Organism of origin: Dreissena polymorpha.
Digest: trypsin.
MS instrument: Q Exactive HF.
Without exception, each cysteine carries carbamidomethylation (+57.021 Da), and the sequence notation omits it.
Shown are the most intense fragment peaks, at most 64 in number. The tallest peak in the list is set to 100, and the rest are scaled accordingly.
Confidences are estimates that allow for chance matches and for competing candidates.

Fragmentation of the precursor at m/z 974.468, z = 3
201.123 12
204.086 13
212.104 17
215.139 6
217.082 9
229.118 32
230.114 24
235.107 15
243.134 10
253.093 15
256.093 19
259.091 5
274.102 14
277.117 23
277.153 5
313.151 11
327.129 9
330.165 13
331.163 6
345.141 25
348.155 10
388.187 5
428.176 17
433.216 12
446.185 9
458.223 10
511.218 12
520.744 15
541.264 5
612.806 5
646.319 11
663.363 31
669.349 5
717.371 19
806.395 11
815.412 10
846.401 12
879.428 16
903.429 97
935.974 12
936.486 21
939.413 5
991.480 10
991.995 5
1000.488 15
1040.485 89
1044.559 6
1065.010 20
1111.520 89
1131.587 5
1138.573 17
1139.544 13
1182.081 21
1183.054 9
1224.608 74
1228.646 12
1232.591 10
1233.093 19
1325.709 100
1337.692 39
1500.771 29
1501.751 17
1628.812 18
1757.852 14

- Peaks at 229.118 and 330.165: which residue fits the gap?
  A difference of 101.047 is observed; it matches threonine (T), residue mass 101.048.

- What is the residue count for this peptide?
  27 residues long.

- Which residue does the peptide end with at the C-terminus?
  Arginine (R)

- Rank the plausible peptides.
  IDTGATSFEELEQYILAHGEANVNSGR (0.99)

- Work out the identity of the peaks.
  - a2, 201.123
- TGA-H2O internal, 212.104
- EL-CO internal, 215.139
- DT internal, 217.082
- b2, 229.118
- TGA internal, 230.114
- SF internal, 235.107
- EL internal, 243.134
- DTG-H2O internal, 256.093
- EE internal, 259.091
- DTG internal, 274.102
- FE internal, 277.117
- YI internal, 277.153
- b3, 330.165
- TGAT internal, 331.163
- DTGA internal, 345.141
- y4, 433.216
- b5, 458.223
- y10²⁺, 520.744
- b6-H2O, 541.264
- y12²⁺, 612.806
- y6, 646.319
- y13²⁺, 669.349
- y7, 717.371
- y15-NH3²⁺, 806.395
- y8, 846.401
- y16²⁺, 879.428
- y9, 903.429
- y17²⁺, 935.974
- y18-H2O²⁺, 991.480
- y18²⁺, 1000.488
- y10, 1040.485
- y19²⁺, 1065.010
- y11, 1111.520
- y12, 1224.608
- y22²⁺, 1232.591
- y22²⁺ isotope, 1233.093
- y13, 1337.692
- y15, 1628.812
- y16, 1757.852

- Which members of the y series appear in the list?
  y4, y6, y7, y8, y9, y10, y11, y12, y13, y15, y16, y17, y18, y19 and y22.